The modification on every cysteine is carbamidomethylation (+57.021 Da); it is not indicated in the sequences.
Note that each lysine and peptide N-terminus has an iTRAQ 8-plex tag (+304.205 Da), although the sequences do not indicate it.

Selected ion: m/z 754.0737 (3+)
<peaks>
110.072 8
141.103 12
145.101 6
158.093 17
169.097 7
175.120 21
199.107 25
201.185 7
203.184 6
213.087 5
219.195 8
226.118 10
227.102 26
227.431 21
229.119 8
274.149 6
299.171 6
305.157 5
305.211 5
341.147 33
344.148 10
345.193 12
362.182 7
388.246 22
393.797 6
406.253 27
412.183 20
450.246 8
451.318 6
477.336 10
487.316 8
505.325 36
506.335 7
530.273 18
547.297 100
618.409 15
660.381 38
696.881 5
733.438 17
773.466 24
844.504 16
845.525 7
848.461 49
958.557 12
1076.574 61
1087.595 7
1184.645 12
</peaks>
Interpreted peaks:
- 141.103: internal-PA-CO
- 158.093: y1-NH3
- 169.097: internal-PA
- 175.120: y1
- 199.107: internal-PE-CO
- 213.087: internal-DP
- 226.118: internal-PAG
- 227.102: internal-PE
- 229.119: internal-LD
- 274.149: y5^2
- 299.171: internal-NAL
- 305.157: y2-NH3
- 305.211: cleaved tag
- 341.147: internal-PEN
- 344.148: internal-LDD
- 362.182: y3-NH3
- 406.253: b1
- 412.183: internal-PENA
- 450.246: y4
- 477.336: a2
- 487.316: b2-H2O
- 505.325: b2
- 530.273: y5-NH3
- 547.297: y5
- 618.409: b3
- 660.381: y6
- 733.438: b4
- 773.466: y7
- 844.504: y8
- 848.461: b5
- 958.557: y9
- 1076.574: b7
- 1087.595: y10
- 1184.645: y11
Peptide matches:
#1 TVLDDLDPENALLPAGFR (prob. 99%)
Mods: only the fixed ones; Chemical formula: C94[13C]7H162N25[15N]O32; Monoisotopic mass: 2259.2054 Da; Mass error: -2.7 ppm; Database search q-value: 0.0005; Protein match: Tropomodulin 3 (TMOD3, A0A452FHX1); Residues: 34-51; Protein's organism: Capra hircus

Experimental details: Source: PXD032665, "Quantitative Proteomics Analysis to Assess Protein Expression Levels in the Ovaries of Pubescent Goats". Origin (species): Capra hircus. Recorded for this sample: strain: Anhui white goat; material: ovary; itraq mix: prepubertal and pubertal ovaries. For digestion, trypsin was used. Instrument used: Q Exactive HF.